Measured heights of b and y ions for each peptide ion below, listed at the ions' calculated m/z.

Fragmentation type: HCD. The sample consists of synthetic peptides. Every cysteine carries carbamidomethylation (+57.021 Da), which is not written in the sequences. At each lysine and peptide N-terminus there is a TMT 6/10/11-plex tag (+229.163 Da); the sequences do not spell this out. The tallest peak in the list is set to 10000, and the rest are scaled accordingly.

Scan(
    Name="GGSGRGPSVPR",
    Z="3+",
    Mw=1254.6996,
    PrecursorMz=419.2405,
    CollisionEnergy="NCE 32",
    MZ=np.array([175.119, 272.172, 278.166, 322.688, 344.213, 351.198, 371.240, 384.727, 431.245, 443.241, 456.754, 458.272, 485.265, 488.267, 492.775, 541.301, 555.325, 612.346]),
    intensity=np.array([8101, 3401, 2500, 4399, 1000, 600, 1400, 500, 2500, 5698, 600, 6299, 1000, 3701, 6899, 3101, 6001, 10000]),
    ann=["y1", "y2", "y5^2", "b5^2", "b2", "b6^2", "y3", "y7^2", "b3", "b8^2", "y9^2", "y4", "y10^2", "b4", "b9^2", "b10^2", "y5", "y6"]
)

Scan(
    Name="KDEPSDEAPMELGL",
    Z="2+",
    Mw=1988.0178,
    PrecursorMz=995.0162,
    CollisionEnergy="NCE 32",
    MZ=np.array([132.102, 189.123, 302.207, 431.250, 587.428, 630.330, 659.343, 665.848, 702.455, 714.375, 730.380, 779.895, 831.498, 844.416, 900.958, 929.469, 1015.582, 1130.609, 1158.535, 1259.652, 1330.689, 1558.782, 1687.825]),
    intensity=np.array([100, 600, 300, 200, 500, 4099, 1899, 9302, 2100, 3501, 300, 3999, 1400, 10000, 1899, 1100, 200, 1700, 100, 2000, 3799, 100, 100]),
    ann=["y1", "y2", "y3", "y4", "b1", "b7^2", "y6", "b8^2", "b2", "b9^2", "y7", "b10^2", "b3", "b11^2", "b12^2", "b13^2", "b5", "b6", "y11", "b7", "b8", "b10", "b11"]
)

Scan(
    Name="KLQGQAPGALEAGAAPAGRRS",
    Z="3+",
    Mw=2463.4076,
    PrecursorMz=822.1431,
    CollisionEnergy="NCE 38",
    MZ=np.array([262.151, 294.218, 322.185, 350.760, 414.789, 421.733, 443.300, 457.252, 507.329, 521.773, 542.848, 587.428, 619.885, 643.363, 655.403, 690.871, 700.512, 711.945, 726.389, 776.467, 790.419, 811.985, 828.571, 840.496, 842.459, 876.014, 885.592, 911.533, 913.496, 939.501, 1013.651, 1042.539, 1084.688, 1155.623, 1380.734]),
    intensity=np.array([900, 1000, 1000, 400, 1801, 600, 1899, 3201, 8999, 600, 10000, 4099, 4299, 1000, 5898, 3301, 1000, 2200, 1100, 2200, 700, 700, 1300, 1200, 1100, 600, 600, 500, 1700, 600, 3101, 800, 3201, 3799, 1200]),
    ann=["y2", "b1^2", "y6^2", "b2^2", "b3^2", "y9^2", "b4^2", "y10^2", "b5^2", "y11^2", "b6^2", "b1", "b8^2", "y6", "b9^2", "y15^2", "b2", "b10^2", "y16^2", "b11^2", "y17^2", "b12^2", "b3", "b13^2", "y9", "b14^2", "b4", "b15^2", "y10", "y20^2", "b5", "y11", "b6", "y12", "y15"]
)

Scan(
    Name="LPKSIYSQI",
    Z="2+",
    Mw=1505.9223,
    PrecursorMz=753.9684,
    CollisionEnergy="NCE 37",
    MZ=np.array([132.102, 260.160, 343.254, 347.193, 440.307, 442.802, 499.344, 580.876, 582.845, 624.392, 688.421, 797.565, 884.597, 997.681, 1067.630, 1160.744, 1164.683, 1247.776]),
    intensity=np.array([200, 400, 10000, 400, 200, 3201, 5200, 4900, 200, 3701, 3000, 200, 500, 500, 200, 300, 4299, 200]),
    ann=["y1", "y2", "b1", "y3", "b2", "b4^2", "b5^2", "b6^2", "y8^2", "b7^2", "b8^2", "b3", "b4", "b5", "y7", "b6", "y8", "b7"]
)

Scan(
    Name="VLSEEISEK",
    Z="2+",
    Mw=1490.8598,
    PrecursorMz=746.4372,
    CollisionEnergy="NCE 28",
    MZ=np.array([329.239, 376.276, 442.323, 505.318, 529.355, 592.350, 658.397, 705.434, 787.440, 834.477, 900.524, 963.520, 987.556, 1050.552, 1116.599, 1163.636]),
    intensity=np.array([10000, 5098, 5601, 1700, 2300, 5200, 2500, 3301, 4299, 2400, 1899, 1200, 900, 3401, 1000, 3701]),
    ann=["b1", "y1", "b2", "y2", "b3", "y3", "b4", "y4", "b5", "y5", "b6", "y6", "b7", "y7", "b8", "y8"]
)

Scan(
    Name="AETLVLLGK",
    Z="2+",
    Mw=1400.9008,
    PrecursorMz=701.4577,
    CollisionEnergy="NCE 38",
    MZ=np.array([301.207, 376.276, 430.250, 433.297, 531.298, 546.381, 644.382, 659.465, 743.450, 758.534, 856.534, 871.618, 969.618, 972.665, 1026.640, 1101.708]),
    intensity=np.array([3899, 6201, 5200, 8799, 5298, 6899, 8501, 7202, 10000, 3999, 7402, 1500, 3101, 2100, 800, 1400]),
    ann=["b1", "y1", "b2", "y2", "b3", "y3", "b4", "y4", "b5", "y5", "b6", "y6", "b7", "y7", "b8", "y8"]
)

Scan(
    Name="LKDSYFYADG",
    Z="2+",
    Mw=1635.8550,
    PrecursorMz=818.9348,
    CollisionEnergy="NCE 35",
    MZ=np.array([191.066, 262.103, 343.254, 425.167, 533.321, 606.855, 688.387, 700.512, 723.905, 781.419, 815.539, 902.571, 1065.635, 1212.703, 1375.766]),
    intensity=np.array([700, 300, 600, 200, 6602, 10000, 4700, 200, 1700, 3101, 700, 400, 700, 600, 100]),
    ann=["y2", "y3", "b1", "y4", "b5^2", "b6^2", "b7^2", "b2", "b8^2", "b9^2", "b3", "b4", "b5", "b6", "b7"]
)

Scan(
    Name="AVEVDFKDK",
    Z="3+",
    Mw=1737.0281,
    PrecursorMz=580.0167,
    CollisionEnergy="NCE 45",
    MZ=np.array([246.155, 301.207, 376.276, 400.276, 424.784, 491.303, 498.318, 529.318, 555.832, 605.366, 624.374, 628.387, 669.887, 681.887, 719.421, 743.414, 848.561, 890.482, 995.629, 1110.656, 1338.767]),
    intensity=np.array([200, 10000, 9502, 4900, 300, 3601, 3701, 8398, 500, 600, 200, 2100, 400, 700, 600, 7998, 400, 900, 500, 600, 200]),
    ann=["y2^2", "b1", "y1", "b2", "y3^2", "y2", "y4^2", "b3", "y5^2", "y6^2", "b7^2", "b4", "y7^2", "b8^2", "y8^2", "b5", "y3", "b6", "y4", "y5", "y7"]
)